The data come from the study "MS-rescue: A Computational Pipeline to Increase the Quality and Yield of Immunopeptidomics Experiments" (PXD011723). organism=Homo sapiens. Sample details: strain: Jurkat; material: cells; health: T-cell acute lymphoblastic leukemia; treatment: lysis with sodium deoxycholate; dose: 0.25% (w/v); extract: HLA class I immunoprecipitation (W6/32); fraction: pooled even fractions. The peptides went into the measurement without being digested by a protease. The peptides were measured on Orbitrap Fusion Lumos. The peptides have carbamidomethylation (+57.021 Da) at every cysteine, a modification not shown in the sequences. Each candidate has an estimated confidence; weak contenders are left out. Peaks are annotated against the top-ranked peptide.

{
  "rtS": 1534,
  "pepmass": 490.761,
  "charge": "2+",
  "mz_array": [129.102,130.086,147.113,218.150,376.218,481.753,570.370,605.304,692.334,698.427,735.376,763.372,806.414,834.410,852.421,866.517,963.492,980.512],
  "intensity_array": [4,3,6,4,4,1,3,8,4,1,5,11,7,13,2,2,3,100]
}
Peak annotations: 129.102 y1-18, 130.086 y1-17, 147.113 y1, 218.150 y2, 376.218 y4, 481.753 precursor-18^2+, 605.304 b5, 692.334 b6, 735.376 a7, 763.372 b7, 806.414 a8, 834.410 b8, 980.512 precursor
Interpretation: RLYGDSAAK, 99%
Mods: none
Elemental formula: C42H69N13O14
Calculated monoisotopic mass: 979.5087 Da
Share of listed intensity explained: 94%
Backbone bonds with an ion: 4 of 8
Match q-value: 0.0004
Protein match: Gem-associated protein 8 (GEMIN8, Q9NWZ8)
Protein positions: 203-211
Precursor neutral mass: 979.507 Da
Order not fixed by the main ion series: R1-D5